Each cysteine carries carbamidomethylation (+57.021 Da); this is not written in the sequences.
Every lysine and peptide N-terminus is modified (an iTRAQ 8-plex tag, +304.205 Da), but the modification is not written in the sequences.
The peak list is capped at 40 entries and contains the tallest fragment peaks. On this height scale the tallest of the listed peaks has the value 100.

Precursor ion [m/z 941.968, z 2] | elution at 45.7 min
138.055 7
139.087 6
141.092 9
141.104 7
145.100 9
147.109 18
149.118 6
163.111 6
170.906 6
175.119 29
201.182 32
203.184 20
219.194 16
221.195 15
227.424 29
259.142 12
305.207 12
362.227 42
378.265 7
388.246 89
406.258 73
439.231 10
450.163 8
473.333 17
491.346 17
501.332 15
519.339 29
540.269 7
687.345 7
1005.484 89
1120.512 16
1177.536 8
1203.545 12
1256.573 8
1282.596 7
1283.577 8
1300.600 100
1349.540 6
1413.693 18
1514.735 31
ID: TIPM(+15.99)DGNFFTYTR (99%)
Explained intensity: 49% | Bonds covered: 8 of 12 | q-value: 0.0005 | Measured neutral mass: 1881.921 Da | Stretches of unproven order: P3-M4, G6-F8, Y11-T12
What each peak is:
175.12  y_1
439.23  y_3
540.27  y_4
687.35  y_5
1005.48  y_8
1120.51  y_9
406.26  b_1
519.34  b_2
259.14  y_2-NH3
1203.55  y_10-CH4SO
1300.60  y_11-CH4SO
501.33  b_2-H2O
378.27  a_1
491.35  a_2

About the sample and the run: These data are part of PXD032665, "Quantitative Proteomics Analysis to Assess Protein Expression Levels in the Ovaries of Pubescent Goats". Organism of origin: Capra hircus. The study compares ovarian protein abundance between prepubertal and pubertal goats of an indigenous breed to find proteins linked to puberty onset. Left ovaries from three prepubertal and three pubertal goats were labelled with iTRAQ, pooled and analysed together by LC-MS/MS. The sample: strain: Anhui white goat; material: ovary; itraq mix: prepubertal and pubertal ovaries. The digest was prepared with trypsin. Spectra were acquired on Q Exactive HF.